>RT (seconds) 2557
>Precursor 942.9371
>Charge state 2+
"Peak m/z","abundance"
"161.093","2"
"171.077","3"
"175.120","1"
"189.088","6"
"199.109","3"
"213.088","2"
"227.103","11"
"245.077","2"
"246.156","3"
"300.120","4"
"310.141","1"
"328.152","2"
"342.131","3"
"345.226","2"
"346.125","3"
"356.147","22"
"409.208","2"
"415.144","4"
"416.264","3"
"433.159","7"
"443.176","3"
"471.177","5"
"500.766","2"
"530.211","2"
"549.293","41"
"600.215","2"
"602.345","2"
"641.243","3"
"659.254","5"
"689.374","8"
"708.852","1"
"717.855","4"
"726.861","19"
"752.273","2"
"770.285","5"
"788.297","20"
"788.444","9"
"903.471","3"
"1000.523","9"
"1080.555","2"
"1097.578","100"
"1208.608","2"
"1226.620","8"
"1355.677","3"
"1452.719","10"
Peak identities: 175.120 = y1; 246.156 = y2; 345.226 = y3; 416.264 = y4; 602.345 = y5; 689.374 = y6; 788.444 = y7; 903.471 = y8; 1000.523 = y9; 500.766 = y9(2+); 1097.578 = y10; 549.293 = y10(2+); 1226.620 = y11; 1452.719 = y13; 726.861 = y13(2+); 189.088 = b2; 433.159 = b4; 530.211 = b5; 659.254 = b6; 788.297 = b7; 1080.555 = y10-NH3; 1208.608 = y11-H2O; 717.855 = y13-H2O(2+); 171.077 = b2-H2O; 300.120 = b3-H2O; 415.144 = b4-H2O; 641.243 = b6-H2O; 770.285 = b7-H2O; 161.093 = a2; 199.109 = internal PE-CO; 213.088 = internal DP; 227.103 = internal PE; 245.077 = internal ED; 310.141 = internal PPD; 342.131 = internal EDP; 346.125 = internal TED; 356.147 = internal PEE; 409.208 = internal PPDV; 443.176 = internal TEDP; 471.177 = internal EDPE
Plausible peptides: {"STEDPEEPPDVSWAVAR": 0.99}
PTMs: none
Theoretical neutral mass: 1883.8537 Da
Precursor mass error: +3.1 ppm
Matched intensity: 97%
From protein: TIR domain-containing adapter molecule 1 (TICAM1, Q8IUC6)
Taxon: Homo sapiens

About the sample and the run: Organism of origin: Homo sapiens. Tandem mass spectra were obtained by HCD.